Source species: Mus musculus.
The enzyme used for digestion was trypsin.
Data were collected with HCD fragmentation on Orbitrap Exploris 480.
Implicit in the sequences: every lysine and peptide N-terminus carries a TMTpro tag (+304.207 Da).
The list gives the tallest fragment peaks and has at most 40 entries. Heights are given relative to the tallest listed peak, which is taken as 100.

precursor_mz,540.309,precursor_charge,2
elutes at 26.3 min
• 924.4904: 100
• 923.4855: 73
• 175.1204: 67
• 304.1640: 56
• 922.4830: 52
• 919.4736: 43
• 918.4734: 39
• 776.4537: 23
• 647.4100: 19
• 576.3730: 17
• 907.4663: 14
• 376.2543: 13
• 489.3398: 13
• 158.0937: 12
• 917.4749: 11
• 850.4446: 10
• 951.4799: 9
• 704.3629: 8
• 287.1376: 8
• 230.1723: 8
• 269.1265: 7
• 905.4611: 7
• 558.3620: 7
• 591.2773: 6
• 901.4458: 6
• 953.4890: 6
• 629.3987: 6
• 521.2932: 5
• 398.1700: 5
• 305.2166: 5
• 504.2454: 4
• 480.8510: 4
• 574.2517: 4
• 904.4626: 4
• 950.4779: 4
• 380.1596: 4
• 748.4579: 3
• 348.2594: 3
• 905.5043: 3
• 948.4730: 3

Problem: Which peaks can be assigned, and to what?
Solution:
* 158.09 = y1-17
* 175.12 = y1
* 287.14 = y2-17
* 304.16 = y2
* 305.22 = intact tag
* 348.26 = a1
* 376.25 = b1
* 489.34 = b2
* 504.25 = y4
* 558.36 = b3-18
* 574.25 = y5-17
* 576.37 = b3
* 591.28 = y5
* 629.40 = b4-18
* 647.41 = b4
* 704.36 = y6
* 748.46 = a5
* 776.45 = b5
* 905.50 = b6

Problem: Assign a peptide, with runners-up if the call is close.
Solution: ALSAEER - 99%

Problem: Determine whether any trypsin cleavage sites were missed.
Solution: Missed sites: 0.

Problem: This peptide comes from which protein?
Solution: 5-formyltetrahydrofolate cyclo-ligase (Mthfs, Q9D110), residues 23 to 29; it is shared, with other genes numbering 1.

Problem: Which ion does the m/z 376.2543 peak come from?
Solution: mz=376.2543; ion=b1; description=the first residue (A), charge 1+

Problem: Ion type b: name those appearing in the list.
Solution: b1, b2, b3, b4, b5 and b6.